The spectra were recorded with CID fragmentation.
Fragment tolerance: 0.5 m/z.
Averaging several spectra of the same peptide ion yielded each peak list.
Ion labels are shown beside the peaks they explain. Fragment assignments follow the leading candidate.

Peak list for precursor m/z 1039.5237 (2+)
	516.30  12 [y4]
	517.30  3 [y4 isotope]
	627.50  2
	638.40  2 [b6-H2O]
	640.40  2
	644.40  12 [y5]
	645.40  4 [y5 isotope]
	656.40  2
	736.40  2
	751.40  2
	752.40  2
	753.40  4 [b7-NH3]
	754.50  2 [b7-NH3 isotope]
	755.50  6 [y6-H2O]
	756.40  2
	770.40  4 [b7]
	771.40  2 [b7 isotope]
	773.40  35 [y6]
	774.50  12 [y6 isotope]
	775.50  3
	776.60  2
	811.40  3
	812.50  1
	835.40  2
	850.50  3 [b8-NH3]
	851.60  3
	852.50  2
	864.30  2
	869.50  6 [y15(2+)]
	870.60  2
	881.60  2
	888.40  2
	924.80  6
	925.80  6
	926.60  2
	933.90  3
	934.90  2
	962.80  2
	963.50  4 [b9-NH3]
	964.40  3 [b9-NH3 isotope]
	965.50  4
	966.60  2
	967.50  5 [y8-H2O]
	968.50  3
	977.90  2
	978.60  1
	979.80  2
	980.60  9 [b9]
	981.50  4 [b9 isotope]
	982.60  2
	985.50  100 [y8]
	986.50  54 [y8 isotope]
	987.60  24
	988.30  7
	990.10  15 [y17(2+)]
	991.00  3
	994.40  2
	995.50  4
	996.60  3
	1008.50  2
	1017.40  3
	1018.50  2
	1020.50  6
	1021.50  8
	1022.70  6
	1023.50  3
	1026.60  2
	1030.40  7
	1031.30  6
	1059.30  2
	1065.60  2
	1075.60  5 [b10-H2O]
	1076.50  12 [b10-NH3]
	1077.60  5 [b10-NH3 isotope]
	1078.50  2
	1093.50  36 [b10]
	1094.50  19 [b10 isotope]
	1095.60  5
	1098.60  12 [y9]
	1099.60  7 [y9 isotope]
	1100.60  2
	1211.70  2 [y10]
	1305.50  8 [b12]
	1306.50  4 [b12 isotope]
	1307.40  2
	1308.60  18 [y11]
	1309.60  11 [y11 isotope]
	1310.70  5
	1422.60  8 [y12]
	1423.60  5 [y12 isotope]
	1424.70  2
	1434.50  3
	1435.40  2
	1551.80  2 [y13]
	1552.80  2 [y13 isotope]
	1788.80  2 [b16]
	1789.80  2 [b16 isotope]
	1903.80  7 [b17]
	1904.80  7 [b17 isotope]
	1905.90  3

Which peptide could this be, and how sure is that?
- VLQGEENPLLPDEKPEDR	confident, 99%

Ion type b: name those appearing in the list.
b7, b9, b10, b12, b16 and b17.

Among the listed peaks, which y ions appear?
y4, y5, y6, y8, y9, y10, y11, y12, y13, y15 and y17.